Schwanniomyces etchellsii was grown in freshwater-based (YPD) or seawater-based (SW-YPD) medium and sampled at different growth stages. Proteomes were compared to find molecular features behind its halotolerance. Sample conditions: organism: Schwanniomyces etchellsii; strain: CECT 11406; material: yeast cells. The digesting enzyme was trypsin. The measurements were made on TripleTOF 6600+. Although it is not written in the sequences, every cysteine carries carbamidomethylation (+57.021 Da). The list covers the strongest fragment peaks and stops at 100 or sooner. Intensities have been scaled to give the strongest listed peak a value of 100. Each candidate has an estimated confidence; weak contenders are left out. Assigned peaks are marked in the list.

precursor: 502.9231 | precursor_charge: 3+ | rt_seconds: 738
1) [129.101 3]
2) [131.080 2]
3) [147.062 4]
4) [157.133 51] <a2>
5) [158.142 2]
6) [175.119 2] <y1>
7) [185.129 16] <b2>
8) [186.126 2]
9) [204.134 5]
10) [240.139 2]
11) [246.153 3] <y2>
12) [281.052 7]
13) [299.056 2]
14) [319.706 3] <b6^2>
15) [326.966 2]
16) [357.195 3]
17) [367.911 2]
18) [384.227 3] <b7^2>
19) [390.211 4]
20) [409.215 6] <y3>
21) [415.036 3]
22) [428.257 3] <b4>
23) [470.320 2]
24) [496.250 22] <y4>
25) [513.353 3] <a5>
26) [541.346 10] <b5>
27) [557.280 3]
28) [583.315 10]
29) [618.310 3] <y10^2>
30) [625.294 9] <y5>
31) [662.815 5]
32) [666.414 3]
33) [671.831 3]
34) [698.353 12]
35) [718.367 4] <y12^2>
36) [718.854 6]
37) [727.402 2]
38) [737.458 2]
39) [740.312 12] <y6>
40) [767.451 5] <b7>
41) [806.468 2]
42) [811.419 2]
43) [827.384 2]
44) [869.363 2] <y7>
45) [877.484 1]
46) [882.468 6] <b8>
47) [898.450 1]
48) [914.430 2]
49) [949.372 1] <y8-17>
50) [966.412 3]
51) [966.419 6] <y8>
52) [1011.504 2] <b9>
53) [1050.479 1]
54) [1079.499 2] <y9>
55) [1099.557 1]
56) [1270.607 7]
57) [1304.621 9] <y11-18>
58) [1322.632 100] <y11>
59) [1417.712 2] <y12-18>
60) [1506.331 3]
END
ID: AISRLPEDESYAR
Chance of being right: 0.99
Formula: C64H103N19O23
Theoretical neutral mass: 1505.7474 Da
Mass error: +0.0 ppm
Explained intensity: 71%
Observed mass: 1505.747 Da